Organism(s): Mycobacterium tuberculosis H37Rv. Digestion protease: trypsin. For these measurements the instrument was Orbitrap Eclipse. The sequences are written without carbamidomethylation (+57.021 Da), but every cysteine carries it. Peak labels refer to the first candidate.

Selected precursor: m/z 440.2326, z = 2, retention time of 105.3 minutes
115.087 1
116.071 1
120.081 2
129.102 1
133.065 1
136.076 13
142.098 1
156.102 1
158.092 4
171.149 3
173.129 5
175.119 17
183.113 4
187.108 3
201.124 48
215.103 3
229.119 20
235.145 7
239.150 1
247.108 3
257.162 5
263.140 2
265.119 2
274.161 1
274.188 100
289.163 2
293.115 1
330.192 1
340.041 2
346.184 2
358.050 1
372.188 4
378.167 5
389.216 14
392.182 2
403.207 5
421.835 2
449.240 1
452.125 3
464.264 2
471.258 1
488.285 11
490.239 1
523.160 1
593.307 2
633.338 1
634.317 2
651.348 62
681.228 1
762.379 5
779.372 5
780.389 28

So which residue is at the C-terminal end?
That is arginine (R).

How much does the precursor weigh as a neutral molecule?
By the relation M = (m/z − 1.00728) × 2, M is 878.451 Da.

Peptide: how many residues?
7 residues.

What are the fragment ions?
  274.188 y2
  651.348 y5
  201.124 a2
  780.389 y6
  229.119 b2
  175.119 y1
  389.216 y3
  136.076 Imm-Y
  488.285 y4
  235.145 internal YV-CO
  762.379 y6-H2O
  378.167 internal YVD
  257.162 y2-NH3
  372.188 y3-NH3
  158.092 y1-NH3
  187.108 internal VD-CO
  215.103 internal VD
  263.140 internal YV
  265.119 internal EY-CO
  634.317 y5-NH3
  392.182 b3
  471.258 y4-NH3
  293.115 internal EY
  633.338 y5-H2O

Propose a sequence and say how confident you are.
VEYVDVR 99%